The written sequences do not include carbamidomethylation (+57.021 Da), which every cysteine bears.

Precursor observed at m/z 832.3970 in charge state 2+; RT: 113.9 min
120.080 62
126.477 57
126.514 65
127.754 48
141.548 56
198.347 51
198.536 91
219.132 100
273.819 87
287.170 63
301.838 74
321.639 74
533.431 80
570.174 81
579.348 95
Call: ENDNDIVNSIM(ox)ALSI (0.60); alternatively none of these (0.40)
Precursor neutral mass: 1662.779 Da
Ions assigned: 219.13 (y2+); 570.17 (b5-H2O+)

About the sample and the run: Sample origin: Sordaria macrospora. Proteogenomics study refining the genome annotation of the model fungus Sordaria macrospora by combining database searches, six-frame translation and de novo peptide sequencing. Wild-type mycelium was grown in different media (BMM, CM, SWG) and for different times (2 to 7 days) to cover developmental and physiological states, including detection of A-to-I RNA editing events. The sample: strain: R19027 (wild type); genotype: wild type; genome: PRJNA391581; material: mycelium; time: 7 days; medium: BMM liquid medium; method: trypsin digestion, pH 8. The enzyme used for digestion was trypsin.